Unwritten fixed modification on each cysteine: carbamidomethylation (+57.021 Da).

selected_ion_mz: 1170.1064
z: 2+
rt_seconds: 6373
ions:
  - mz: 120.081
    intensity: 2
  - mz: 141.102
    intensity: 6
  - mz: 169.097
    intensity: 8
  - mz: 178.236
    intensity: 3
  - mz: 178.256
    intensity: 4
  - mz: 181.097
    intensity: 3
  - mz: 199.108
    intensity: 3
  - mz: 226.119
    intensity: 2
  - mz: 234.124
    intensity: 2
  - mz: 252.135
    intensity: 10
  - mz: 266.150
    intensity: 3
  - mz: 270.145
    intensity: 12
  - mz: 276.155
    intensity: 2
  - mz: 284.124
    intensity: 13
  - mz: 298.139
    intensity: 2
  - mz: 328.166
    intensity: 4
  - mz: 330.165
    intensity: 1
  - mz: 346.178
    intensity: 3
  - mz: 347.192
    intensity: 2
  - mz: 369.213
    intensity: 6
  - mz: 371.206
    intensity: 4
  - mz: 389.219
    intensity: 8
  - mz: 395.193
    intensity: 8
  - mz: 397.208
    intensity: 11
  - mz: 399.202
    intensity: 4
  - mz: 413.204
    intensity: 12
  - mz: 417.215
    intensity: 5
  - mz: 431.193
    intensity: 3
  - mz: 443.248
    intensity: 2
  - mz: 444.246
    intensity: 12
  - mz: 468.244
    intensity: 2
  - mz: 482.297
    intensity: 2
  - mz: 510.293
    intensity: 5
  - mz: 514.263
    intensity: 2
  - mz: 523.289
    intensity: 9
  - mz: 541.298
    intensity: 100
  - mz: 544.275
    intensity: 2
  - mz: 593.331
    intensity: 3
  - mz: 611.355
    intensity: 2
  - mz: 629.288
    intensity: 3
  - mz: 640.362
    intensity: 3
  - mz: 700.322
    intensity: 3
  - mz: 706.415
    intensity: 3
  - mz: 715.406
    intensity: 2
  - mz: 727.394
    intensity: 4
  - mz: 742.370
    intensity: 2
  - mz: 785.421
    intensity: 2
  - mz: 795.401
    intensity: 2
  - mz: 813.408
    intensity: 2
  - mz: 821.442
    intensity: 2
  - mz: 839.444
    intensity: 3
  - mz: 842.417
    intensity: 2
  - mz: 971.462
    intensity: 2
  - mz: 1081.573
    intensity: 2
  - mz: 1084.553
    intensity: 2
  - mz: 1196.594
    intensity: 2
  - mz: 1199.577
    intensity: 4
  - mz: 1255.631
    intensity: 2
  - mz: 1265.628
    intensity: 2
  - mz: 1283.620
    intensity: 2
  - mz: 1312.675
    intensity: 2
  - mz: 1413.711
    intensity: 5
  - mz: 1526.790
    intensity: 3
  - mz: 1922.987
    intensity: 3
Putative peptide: APTFPADIITLDLEDSVPPAEK [confident]
Modifications: none
Elemental formula: C106H167N23O36
Backbone bonds with an ion: 18 of 21
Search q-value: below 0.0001
Protein match: Citrate lyase (Moth_0400, Q2RLF5)
Protein positions: 21-42
Neutral mass: 2338.198 Da
Peak assignments: 276.155 y2 | 347.192 y3 | 444.246 y4 | 541.298 y5 | 640.362 y6 | 727.394 y7 | 842.417 y8 | 971.462 y9 | 1084.553 y10 | 1199.577 y11 | 1312.675 y12 | 1413.711 y13 | 1526.790 y14 | 1922.987 y18 | 169.097 b2 | 270.145 b3 | 417.215 b4 | 514.263 b5 | 700.322 b7 | 813.408 b8 | 330.165 y3-NH3 | 523.289 y5-H2O | 252.135 b3-H2O | 399.202 b4-H2O | 795.401 b8-H2O | 141.102 a2 | 389.219 a4 | 785.421 a8 | 181.097 internal-PT-H2O | 199.108 internal-PT | 266.150 internal-PPA | 284.124 internal-PAD | 298.139 internal-PAE | 328.166 internal-PTF-H2O | 346.178 internal-PTF | 395.193 internal-PPAE | 397.208 internal-PADI | 431.193 internal-FPAD | 443.248 internal-DIIT | 510.293 internal-PADII | 629.288 internal-PTFPAD | 120.081 immonium F

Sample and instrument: The specimen is from Moorella thermoacetica ATCC 39073. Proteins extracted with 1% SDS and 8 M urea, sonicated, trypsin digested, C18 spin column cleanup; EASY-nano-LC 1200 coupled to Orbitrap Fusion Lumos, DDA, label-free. Sample conditions: strain: ATCC 39073. Protease: trypsin. Run on Orbitrap Fusion Lumos, fragmented with HCD.